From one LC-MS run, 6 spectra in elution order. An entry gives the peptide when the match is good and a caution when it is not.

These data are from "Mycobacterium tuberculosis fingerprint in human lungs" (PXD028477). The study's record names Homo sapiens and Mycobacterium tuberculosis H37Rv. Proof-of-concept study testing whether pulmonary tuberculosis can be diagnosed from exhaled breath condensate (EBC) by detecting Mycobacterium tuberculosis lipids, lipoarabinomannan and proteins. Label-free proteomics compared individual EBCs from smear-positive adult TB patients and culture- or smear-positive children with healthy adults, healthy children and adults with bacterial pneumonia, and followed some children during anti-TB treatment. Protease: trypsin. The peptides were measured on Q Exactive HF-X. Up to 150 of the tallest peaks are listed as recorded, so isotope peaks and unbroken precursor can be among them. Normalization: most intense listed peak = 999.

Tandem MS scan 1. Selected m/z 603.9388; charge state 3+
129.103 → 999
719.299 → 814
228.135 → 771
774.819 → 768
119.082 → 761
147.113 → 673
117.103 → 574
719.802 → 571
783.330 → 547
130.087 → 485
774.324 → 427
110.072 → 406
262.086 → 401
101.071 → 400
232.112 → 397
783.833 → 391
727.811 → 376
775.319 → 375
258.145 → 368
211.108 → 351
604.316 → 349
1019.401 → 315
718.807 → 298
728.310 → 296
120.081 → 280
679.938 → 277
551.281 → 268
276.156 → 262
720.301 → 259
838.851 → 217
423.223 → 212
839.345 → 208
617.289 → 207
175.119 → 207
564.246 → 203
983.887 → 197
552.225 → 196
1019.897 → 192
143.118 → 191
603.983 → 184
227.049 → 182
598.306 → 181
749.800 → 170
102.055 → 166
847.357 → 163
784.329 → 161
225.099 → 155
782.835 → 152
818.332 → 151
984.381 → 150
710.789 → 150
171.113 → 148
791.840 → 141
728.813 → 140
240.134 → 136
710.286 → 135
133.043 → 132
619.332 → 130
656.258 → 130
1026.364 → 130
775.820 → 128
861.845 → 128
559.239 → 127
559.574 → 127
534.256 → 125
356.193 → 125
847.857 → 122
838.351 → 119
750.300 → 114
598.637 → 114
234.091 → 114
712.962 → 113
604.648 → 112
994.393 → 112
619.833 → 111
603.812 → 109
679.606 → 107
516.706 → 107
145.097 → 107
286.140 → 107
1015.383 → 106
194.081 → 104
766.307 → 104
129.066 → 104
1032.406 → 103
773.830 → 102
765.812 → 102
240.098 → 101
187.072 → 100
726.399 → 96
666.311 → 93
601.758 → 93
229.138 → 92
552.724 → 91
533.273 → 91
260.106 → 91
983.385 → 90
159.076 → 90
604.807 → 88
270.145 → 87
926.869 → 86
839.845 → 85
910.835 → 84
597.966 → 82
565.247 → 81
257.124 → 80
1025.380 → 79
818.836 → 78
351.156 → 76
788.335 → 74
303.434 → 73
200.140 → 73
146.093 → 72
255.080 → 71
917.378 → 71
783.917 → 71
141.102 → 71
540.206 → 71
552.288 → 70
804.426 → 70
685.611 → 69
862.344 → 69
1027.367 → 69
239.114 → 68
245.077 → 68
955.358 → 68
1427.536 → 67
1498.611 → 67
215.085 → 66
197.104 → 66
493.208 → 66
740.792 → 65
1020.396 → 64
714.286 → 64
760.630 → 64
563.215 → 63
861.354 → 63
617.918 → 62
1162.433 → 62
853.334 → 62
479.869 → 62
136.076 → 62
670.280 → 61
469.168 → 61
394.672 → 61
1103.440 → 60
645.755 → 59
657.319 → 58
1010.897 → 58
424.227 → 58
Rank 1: FAKTC[Carbamidomethyl]VADESHAGC[Carbamidomethyl]EK (confidence 0.99)
Modifications: carbamidomethylation on C5 and carbamidomethylation on C14
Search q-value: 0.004
From protein: Albumin (ALB, P02769)
Residues: 73-88
What each peak is: y1 147.11, y2 276.16, y4 493.21, y5 564.25, y6++ 351.16, y7 788.34, y7++ 394.67, y8 917.38, y9 1032.41, y9++ 516.71, y10 1103.44, y10++ 552.23, y11++ 601.76, y1-H2O 129.10, y1-NH3 130.09, y2-H2O 258.15, y9-NH3 1015.38, imm. E 102.06, imm. H 110.07, imm. F 120.08, imm. C(cam) 133.04, y10++ isotope 552.72, y5 isotope 565.25

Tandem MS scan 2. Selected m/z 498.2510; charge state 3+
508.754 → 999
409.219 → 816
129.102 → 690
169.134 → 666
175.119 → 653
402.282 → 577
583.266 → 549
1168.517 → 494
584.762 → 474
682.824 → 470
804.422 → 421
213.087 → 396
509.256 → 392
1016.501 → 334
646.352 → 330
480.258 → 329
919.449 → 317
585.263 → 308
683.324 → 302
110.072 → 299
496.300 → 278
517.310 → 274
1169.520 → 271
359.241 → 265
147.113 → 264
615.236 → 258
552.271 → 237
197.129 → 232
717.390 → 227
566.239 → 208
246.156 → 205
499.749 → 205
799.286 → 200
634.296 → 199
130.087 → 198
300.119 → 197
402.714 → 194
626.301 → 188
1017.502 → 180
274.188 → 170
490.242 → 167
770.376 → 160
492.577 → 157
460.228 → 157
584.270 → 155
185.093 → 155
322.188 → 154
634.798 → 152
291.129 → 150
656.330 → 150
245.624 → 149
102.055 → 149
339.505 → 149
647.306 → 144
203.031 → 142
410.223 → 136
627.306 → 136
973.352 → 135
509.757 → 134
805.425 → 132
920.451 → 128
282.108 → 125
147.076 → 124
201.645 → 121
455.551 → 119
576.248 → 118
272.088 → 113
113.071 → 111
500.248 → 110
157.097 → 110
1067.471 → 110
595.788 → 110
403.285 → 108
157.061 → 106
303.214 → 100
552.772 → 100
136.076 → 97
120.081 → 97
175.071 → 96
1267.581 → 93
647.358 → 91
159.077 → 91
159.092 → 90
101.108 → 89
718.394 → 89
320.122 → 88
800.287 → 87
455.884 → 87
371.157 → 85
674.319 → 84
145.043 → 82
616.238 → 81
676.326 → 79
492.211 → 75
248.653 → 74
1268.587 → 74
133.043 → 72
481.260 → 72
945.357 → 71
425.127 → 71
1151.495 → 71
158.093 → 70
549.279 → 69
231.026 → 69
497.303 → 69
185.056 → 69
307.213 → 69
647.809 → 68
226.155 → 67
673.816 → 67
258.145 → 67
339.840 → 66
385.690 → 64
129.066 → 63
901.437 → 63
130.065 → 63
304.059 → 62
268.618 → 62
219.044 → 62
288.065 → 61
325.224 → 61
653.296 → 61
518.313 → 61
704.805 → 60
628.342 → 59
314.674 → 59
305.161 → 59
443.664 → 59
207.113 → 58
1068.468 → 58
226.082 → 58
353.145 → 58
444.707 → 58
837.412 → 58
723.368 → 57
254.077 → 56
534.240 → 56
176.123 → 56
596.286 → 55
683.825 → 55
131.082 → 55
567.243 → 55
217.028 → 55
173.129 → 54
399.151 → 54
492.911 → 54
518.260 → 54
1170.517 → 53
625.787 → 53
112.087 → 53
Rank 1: KPVTD[Dehydrated]AENC[Carbamidomethyl]HLAR (confidence 0.60); KPVTDAE[Dehydrated]NC[Carbamidomethyl]HLAR (confidence 0.20); KPVT[Dehydrated]DAENC[Carbamidomethyl]HLAR (confidence 0.05)
The doubt is over which residue is modified.
From protein: Serotransferrin (TF, Q29443)
Residues: 595-607
What each peak is under the best match: y1 175.12, y2 246.16, y3 359.24, y4 496.30, y4++ 248.65, y5 656.33, y6 770.38, y6++ 385.69, y9 1067.47, y9++ 534.24, y10 1168.52, y10++ 584.76, y11 1267.58, y11++ 634.30, y12++ 682.82, y12+++ 455.55, b2 226.16, b3 325.22, b7 723.37, b8 837.41, y1-NH3 158.09, y10-NH3 1151.50, y10-NH3++ 576.25, y11-NH3++ 625.79, y12-H2O++ 673.82, b3-H2O 307.21, a1 101.11, p-NH3+++ 492.58, int HLA 322.19, int TD[Dehydrated]AE 399.15, imm. E 102.06, imm. H 110.07, imm. R-NH3 112.09, imm. C(cam) 133.04, y1 isotope 176.12, y12+++ isotope 455.88, p-NH3+++ isotope 492.91, y4 isotope 497.30, y10++ isotope 585.26, y11++ isotope 634.80, y12-H2O++ isotope 674.32, y12++ isotope 683.32, y12++ 2nd isotope 683.83, y9 isotope 1068.47, y10 isotope 1169.52, y10 2nd isotope 1170.52, y11 isotope 1268.59

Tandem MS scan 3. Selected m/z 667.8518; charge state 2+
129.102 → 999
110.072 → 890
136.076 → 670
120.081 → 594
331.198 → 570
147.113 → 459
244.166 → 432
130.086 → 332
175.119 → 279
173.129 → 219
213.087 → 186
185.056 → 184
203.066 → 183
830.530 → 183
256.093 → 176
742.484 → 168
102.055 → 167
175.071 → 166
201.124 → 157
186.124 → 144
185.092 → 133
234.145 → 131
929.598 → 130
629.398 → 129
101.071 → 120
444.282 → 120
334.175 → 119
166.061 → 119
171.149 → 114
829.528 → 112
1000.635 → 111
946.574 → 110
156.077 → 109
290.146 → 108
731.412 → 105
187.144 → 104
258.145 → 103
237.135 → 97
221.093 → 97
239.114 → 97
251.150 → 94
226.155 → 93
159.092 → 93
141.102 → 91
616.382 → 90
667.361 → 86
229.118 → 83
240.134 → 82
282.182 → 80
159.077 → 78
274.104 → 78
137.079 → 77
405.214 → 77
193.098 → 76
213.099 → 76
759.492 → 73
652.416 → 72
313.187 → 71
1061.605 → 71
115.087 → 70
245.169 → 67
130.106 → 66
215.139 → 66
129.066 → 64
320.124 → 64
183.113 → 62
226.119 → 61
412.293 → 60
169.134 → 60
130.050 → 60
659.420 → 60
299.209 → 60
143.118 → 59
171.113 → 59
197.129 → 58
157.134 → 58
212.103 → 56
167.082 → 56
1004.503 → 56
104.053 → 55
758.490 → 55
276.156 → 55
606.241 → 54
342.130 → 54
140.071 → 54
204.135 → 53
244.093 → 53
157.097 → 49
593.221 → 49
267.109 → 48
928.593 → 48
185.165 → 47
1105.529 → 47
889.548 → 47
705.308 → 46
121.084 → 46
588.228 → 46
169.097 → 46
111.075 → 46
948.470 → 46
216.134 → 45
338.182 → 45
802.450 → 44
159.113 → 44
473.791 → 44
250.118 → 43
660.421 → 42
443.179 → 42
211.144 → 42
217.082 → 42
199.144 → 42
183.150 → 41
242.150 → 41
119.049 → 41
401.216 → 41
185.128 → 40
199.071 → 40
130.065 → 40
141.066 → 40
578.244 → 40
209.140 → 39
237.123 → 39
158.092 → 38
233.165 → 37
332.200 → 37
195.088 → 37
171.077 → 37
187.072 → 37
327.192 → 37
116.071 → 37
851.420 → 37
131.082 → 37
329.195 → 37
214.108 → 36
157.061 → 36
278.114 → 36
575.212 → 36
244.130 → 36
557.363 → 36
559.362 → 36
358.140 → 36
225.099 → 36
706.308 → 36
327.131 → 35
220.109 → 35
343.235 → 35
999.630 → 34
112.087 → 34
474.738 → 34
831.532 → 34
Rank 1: DSADGFLK[Carbamidomethyl]IPSK (confidence 0.90)
Modifications: carbamidomethylation on K8
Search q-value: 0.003
From protein: Serotransferrin (TF, Q29443)
Residues: 320-331
What each peak is: y1 147.11, y2 234.15, y3 331.20, y4 444.28, y5 629.40, y6 742.48, y7 889.55, y8 946.57, y8++ 473.79, y9 1061.61, b2 203.07, b3 274.10, b6 593.22, b9 1004.50, y1-H2O 129.10, y1-NH3 130.09, y2-H2O 216.13, y3-H2O 313.19, b2-H2O 185.06, b3-H2O 256.09, b6-H2O 575.21, a2 175.07, int ADG 244.09, int DGF 320.12, int LK[Carbamidomethyl]I 412.29, int FLK[Carbamidomethyl]I 559.36, imm. F 120.08, imm. F isotope 121.08, y3 isotope 332.20

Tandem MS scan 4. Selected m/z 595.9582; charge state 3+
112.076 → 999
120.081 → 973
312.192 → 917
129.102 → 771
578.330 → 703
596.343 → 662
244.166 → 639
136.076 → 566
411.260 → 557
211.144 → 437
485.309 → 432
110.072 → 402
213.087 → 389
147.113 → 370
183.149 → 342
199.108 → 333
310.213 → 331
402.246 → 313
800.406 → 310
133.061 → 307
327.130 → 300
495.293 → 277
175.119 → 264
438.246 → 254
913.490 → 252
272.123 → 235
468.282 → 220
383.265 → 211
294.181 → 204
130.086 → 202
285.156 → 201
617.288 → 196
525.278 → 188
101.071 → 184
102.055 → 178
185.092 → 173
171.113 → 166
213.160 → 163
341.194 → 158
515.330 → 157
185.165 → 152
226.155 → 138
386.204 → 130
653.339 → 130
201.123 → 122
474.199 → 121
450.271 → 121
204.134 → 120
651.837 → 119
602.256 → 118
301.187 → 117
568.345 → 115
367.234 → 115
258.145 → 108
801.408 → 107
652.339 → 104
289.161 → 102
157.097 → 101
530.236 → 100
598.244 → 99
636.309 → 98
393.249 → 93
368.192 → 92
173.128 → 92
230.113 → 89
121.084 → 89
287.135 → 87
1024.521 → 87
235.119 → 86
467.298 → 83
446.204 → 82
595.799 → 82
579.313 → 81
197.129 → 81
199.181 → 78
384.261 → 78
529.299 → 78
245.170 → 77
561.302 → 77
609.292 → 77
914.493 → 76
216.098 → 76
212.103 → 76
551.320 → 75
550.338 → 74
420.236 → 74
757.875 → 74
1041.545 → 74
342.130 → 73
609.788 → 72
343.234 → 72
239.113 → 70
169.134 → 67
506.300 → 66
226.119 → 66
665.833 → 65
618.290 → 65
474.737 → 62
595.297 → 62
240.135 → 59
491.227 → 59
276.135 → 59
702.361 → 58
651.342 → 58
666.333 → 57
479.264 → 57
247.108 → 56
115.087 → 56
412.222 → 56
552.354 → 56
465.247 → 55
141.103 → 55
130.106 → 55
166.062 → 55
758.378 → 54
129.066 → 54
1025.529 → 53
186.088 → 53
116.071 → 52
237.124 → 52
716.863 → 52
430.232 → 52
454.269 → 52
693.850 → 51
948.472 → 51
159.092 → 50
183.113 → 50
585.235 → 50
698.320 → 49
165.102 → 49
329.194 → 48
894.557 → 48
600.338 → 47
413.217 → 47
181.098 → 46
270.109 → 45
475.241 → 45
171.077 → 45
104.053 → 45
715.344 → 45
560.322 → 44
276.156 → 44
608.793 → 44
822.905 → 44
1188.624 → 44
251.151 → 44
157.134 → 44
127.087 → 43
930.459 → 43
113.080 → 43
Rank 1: [Formyl]-DKPDNFQLFQSPHGK (confidence 0.80); DK[Formyl]PDNFQLFQSPHGK (confidence 0.10)
The doubt is over which residue is modified.
From protein: Serotransferrin (TF, Q29443)
Residues: 300-314
What each peak is under the best match: y1 147.11, y2 204.13, y3 341.19, y4 438.25, y5 525.28, y6 653.34, y7 800.41, y8 913.49, y9 1041.55, y10 1188.62, y11++ 651.84, y13++ 757.88, b2 272.12, b3++ 185.09, b5 598.24, y1-H2O 129.10, y1-NH3 130.09, y4-H2O 420.24, y6-NH3 636.31, y9-NH3 1024.52, int PDN 327.13, int PDNF 474.20, int PDNFQ 602.26, int PDNFQL 715.34, imm. Q 101.07, imm. H 110.07, imm. F 120.08, imm. F isotope 121.08, y1-H2O isotope 130.11, y11++ isotope 652.34, y13++ isotope 758.38, y7 isotope 801.41, y8 isotope 914.49, y9-NH3 isotope 1025.53

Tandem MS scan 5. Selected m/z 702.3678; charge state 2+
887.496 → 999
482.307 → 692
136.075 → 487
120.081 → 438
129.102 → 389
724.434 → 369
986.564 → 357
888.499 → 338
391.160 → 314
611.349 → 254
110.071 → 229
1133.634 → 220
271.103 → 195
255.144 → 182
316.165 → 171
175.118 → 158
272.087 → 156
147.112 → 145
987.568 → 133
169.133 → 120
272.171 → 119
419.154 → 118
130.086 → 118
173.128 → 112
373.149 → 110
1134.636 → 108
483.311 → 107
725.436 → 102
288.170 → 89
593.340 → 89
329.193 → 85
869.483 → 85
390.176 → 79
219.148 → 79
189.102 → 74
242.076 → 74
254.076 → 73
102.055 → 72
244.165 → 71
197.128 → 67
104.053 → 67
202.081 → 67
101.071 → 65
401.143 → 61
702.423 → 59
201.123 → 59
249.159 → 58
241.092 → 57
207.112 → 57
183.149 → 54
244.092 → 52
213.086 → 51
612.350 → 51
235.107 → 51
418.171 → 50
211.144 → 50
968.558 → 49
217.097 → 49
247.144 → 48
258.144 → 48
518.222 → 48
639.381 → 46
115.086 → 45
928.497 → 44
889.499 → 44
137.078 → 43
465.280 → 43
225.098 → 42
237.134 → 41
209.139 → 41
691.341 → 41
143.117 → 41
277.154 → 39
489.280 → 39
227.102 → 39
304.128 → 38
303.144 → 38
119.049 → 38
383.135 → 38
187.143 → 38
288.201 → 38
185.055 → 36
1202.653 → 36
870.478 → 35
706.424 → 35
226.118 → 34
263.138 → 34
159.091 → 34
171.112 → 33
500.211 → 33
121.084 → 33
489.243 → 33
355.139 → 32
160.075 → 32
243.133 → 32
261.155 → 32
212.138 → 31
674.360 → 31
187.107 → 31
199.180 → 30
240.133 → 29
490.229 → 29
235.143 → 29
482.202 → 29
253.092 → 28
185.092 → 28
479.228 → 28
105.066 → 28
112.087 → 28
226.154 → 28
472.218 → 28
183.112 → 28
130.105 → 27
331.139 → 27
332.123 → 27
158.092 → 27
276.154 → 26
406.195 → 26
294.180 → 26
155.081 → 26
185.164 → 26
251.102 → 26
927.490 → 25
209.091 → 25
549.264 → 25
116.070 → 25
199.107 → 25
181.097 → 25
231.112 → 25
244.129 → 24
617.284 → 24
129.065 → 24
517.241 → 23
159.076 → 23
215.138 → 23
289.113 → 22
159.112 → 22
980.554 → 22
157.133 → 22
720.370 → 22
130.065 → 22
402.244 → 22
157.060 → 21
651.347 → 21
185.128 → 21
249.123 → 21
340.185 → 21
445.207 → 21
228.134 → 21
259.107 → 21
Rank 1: SNS[Dehydrated]FVYLEPLPR (confidence 0.90)
Modifications: dehydration on S3
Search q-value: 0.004
From protein: Alpha-2-macroglobulin (A2M, Q7SIH1)
Residues: 455-466
What each peak is: y1 175.12, y2 272.17, y4 482.31, y5 611.35, y6 724.43, y7 887.50, y8 986.56, y9 1133.63, y10 1202.65, b2 202.08, b3 271.10, b4 418.17, b5 517.24, y1-NH3 158.09, y2-NH3 255.14, y4-NH3 465.28, y5-H2O 593.34, y6-H2O 706.42, y7-H2O 869.48, y8-H2O 968.56, b2-NH3 185.06, b3-H2O 253.09, b3-NH3 254.08, b4-NH3 401.14, b5-NH3 500.21, a4 390.18, a5 489.24, int PL-CO 183.15, int S[Dehydrated]F-CO 189.10, int EP-CO 199.11, int EP-H2O 209.09, int PL 211.14, int LE-CO 215.14, int S[Dehydrated]F 217.10, int FV-CO 219.15, int EP 227.10, int VY-CO 235.14, int LE 243.13, int FV 247.14, int YL-CO 249.16, int VY 263.14, int YL 277.15, int S[Dehydrated]FV 316.17, int NS[Dehydrated]F 331.14, int LEP 340.19, int YLE 406.20, int S[Dehydrated]FVY 479.23, imm. E 102.06, imm. R-NH3 112.09, imm. F 120.08, imm. Y 136.08, imm. F isotope 121.08, imm. Y isotope 137.08, y4 isotope 483.31, y5 isotope 612.35, y6 isotope 725.44, y7 isotope 888.50, y7 2nd isotope 889.50, y8 isotope 987.57, y9 isotope 1134.64

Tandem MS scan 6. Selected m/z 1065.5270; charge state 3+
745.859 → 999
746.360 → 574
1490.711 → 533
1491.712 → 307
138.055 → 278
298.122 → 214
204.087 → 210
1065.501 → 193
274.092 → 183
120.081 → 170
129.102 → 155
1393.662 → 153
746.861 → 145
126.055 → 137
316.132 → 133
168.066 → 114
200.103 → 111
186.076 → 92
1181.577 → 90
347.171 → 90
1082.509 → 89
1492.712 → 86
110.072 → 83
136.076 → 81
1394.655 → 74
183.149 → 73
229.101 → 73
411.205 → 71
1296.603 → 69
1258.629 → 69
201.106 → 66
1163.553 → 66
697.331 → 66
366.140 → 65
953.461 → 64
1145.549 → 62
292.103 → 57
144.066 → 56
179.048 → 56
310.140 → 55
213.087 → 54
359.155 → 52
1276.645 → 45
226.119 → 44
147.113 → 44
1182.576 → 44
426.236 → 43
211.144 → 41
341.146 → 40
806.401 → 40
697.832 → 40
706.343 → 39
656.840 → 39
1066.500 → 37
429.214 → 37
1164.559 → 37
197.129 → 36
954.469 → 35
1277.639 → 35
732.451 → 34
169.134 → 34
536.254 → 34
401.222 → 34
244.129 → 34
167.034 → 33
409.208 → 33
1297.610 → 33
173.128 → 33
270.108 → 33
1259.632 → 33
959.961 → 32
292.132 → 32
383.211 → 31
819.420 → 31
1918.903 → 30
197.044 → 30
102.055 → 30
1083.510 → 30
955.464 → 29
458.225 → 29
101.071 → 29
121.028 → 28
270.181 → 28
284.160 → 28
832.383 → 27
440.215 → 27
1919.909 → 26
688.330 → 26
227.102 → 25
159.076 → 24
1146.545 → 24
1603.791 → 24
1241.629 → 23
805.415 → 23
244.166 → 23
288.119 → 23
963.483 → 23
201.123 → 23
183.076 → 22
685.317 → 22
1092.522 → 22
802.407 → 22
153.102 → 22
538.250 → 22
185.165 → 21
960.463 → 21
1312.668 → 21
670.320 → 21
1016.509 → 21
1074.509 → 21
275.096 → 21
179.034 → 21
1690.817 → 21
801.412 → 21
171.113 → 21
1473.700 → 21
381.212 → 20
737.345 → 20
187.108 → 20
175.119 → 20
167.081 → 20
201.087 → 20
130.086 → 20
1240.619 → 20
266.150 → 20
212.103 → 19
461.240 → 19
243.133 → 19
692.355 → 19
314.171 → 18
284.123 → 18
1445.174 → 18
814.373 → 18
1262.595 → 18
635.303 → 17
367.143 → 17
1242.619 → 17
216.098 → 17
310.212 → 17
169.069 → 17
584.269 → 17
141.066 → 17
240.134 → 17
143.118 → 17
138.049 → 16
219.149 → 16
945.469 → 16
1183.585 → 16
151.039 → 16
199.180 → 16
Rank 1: GTEAVGSTFLEAIPMSLPPDVEFNRPFLC[Carbamidomethyl] (confidence 0.99)
Modifications: carbamidomethylation on C29
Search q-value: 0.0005
From protein: Alpha-1-antiproteinase (SERPINA1, P34955)
Residues: 366-394
What each peak is: y1 179.05, y2 292.13, y4 536.25, y5 692.36, y6 806.40, y7 953.46, y8 1082.51, y9 1181.58, y10 1296.60, y11 1393.66, y11++ 697.33, y12 1490.71, y12++ 745.86, y13 1603.79, y13++ 802.41, y14 1690.82, y16 1918.90, y16++ 959.96, y17++ 1016.51, b2 159.08, b3 288.12, b4 359.16, b5 458.23, b10 963.48, b11 1092.52, b12 1163.55, b13 1276.65, y11-H2O++ 688.33, y12-NH3 1473.70, y12-NH3++ 737.35, b2-H2O 141.07, b3-H2O 270.11, b4-H2O 341.15, b5-H2O 440.22, b7-H2O 584.27, b8-H2O 685.32, b9-H2O 832.38, b10-H2O 945.47, b11-H2O 1074.51, b12-H2O 1145.55, b13-H2O 1258.63, int AV-CO 143.12, int AV 171.11, int SL-CO 173.13, int EA-H2O 183.08, int IP-CO 183.15, int EA 201.09, int PM-CO 201.11, int SL 201.12, int IP 211.14, int PD 213.09, int VGS-H2O 226.12, int PM 229.10, int LE 243.13, int VGS 244.13, int PMS-H2O 298.12, int PPD 310.14, int LEA 314.17, int PMS 316.13, int PPDV 409.21, int IPMS 429.21, int FLEA 461.24, int PPDVE 538.25, imm. E 102.06, imm. F 120.08, y11++ isotope 697.83, y12++ isotope 746.36, y12++ 2nd isotope 746.86, y7 isotope 954.47, y7 2nd isotope 955.46, y16++ isotope 960.46, y8 isotope 1083.51, b12-H2O isotope 1146.55, b12 isotope 1164.56, y9 isotope 1182.58, y9 2nd isotope 1183.59, b13-H2O isotope 1259.63, b13 isotope 1277.64, y10 isotope 1297.61, y11 isotope 1394.66, y12 isotope 1491.71, y12 2nd isotope 1492.71, y16 isotope 1919.91